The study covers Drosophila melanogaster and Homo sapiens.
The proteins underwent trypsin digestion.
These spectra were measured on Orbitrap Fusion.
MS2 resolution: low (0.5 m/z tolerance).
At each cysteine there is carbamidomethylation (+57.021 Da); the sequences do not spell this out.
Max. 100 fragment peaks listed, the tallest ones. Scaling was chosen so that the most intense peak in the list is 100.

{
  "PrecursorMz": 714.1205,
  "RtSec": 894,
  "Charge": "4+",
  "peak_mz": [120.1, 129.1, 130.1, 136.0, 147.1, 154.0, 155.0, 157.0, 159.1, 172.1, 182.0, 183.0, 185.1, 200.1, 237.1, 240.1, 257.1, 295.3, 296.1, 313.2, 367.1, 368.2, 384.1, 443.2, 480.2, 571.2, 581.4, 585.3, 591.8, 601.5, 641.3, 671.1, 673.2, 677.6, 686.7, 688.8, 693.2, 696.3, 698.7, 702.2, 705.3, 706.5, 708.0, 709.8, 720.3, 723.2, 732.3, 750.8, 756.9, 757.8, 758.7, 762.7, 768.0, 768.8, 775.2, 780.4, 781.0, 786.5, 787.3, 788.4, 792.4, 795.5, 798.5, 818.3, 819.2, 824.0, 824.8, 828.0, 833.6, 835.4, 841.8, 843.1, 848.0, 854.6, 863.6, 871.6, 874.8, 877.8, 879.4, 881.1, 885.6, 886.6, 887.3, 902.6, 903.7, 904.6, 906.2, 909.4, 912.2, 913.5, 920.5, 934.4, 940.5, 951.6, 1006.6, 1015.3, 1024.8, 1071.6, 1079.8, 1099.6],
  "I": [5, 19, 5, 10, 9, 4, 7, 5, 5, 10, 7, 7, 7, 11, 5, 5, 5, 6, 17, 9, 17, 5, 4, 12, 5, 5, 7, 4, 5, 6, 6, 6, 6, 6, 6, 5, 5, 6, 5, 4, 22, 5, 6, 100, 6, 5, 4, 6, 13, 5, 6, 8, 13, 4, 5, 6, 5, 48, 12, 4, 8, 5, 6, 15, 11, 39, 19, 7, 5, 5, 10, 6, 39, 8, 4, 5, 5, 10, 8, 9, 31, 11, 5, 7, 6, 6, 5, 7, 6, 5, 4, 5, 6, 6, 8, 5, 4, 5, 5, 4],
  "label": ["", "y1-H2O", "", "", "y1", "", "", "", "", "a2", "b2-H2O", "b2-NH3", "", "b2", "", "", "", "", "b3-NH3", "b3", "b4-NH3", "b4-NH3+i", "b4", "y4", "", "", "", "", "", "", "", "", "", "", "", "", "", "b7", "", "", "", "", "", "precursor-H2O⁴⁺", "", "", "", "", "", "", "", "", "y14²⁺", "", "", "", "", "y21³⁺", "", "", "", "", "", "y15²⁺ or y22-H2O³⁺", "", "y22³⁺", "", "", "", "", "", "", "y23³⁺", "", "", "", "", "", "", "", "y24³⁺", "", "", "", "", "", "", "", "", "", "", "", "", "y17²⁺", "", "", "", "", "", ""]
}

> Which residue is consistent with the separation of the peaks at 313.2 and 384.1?
The residue matching the gap of 70.9 is alanine (A), residue mass 71.0.

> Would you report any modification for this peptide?
Modifications to report: none.

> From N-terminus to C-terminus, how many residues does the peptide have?
The peptide has 26 residues.

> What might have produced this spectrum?
1) QALALAQQQEHTPLRHEDGVSTPAQK (confidence 99%)

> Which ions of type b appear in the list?
b2, b3, b4 and b7.

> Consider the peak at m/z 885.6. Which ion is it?
m/z: 885.6 | Ion: y24³⁺ | Description: the last 24 residues (LALAQQQEHTPLRHEDGVSTPAQK), charge 3+

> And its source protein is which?
Kinesin like protein at 38B (neb, Q7KQ58, Drosophila melanogaster), residues 822 to 847.

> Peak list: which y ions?
y1, y4, y14, y17, y21, y22, y23 and y24.